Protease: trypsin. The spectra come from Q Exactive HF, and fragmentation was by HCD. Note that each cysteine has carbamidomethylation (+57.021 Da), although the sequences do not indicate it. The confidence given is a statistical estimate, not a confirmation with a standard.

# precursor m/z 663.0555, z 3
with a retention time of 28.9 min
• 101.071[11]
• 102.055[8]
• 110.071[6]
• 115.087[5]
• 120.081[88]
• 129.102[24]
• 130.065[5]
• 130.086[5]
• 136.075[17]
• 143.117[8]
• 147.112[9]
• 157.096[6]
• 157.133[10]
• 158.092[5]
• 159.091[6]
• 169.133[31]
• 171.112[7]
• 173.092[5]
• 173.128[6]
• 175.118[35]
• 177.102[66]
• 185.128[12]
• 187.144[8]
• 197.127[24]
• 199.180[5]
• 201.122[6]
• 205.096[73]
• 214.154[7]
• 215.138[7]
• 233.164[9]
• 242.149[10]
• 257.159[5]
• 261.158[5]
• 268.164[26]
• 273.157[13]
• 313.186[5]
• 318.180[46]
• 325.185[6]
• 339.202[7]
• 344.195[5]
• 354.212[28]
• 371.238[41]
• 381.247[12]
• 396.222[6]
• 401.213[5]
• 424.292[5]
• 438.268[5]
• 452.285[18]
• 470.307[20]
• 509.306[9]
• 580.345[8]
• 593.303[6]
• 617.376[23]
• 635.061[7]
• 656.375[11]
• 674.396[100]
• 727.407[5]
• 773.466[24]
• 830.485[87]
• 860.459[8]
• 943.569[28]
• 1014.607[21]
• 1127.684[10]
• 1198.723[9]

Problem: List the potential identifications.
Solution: GFLFGAPVALALGVGFVPVR [firm]

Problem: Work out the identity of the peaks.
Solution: 175.118 [y1], 371.238 [y3], 470.307 [y4], 617.376 [y5], 674.396 [y6], 773.466 [y7], 830.485 [y8], 943.569 [y9], 1014.607 [y10], 1127.684 [y11], 1198.723 [y12], 205.096 [b2], 318.180 [b3], 593.303 [b6], 860.459 [b9], 158.092 [y1-NH3], 257.159 [y2-NH3], 354.212 [y3-NH3], 177.102 [a2], 129.102 [internal GV-CO], 143.117 [internal VA-CO], 157.096 [internal GV], 157.133 [internal AL-CO], 169.133 [internal PV-CO], 171.112 [internal VA], 185.128 [internal AL], 197.127 [internal PV], 233.164 [internal FL-CO], 242.149 [internal ALG], 261.158 [internal FL], 268.164 [internal APV], 325.185 [internal GAPV], 339.202 [internal APVA], 344.195 [internal FVP], 381.247 [internal PVAL], 452.285 [internal PVALA], 120.081 [imm. F]